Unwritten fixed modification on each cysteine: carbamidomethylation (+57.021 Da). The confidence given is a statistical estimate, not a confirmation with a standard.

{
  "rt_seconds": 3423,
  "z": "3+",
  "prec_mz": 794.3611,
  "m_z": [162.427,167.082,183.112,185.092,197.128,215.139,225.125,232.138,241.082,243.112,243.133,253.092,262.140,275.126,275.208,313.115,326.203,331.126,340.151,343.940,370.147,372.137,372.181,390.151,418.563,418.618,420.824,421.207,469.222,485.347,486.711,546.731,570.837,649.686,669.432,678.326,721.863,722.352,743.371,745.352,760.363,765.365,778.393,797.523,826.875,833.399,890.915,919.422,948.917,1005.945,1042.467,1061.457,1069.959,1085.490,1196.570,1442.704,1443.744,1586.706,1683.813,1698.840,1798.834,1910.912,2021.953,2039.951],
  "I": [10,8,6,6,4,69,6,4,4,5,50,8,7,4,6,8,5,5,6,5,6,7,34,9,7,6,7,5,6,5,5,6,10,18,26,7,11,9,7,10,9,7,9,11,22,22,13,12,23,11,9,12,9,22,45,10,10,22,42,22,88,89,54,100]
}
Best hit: LEELDES(+79.97)DDDLDDKPSPIKK
Conf.: secure
Calculated monoisotopic mass: 2380.0571 Da
Precursor error: +1.8 ppm
Precursor neutral mass: 2380.061 Da
Labelled peaks: internal PS-H2O at 167.082, internal PS at 185.092, a2 at 215.139, b2-H2O at 225.125, b2 at 243.133, y2 at 275.208, b3 at 372.181, y4 at 485.347, y10++ at 570.837, y6 at 669.432, y13++ at 743.371, y7 at 797.523, y14++ at 826.875, y16++ at 948.917, y18-NH3++ at 1061.457, y18++ at 1069.959, y19-H3PO4++ at 1085.490, y15-H3PO4 at 1683.813, y16-H3PO4 at 1798.834

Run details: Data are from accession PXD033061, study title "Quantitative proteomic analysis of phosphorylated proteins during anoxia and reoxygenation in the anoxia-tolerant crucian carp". organism=Carassius carassius. Recorded for this sample: material: brain; extract: phosphopeptides (TiO2 enrichment). The peptides come from proteins digested with trypsin. Spectra were acquired on Q Exactive.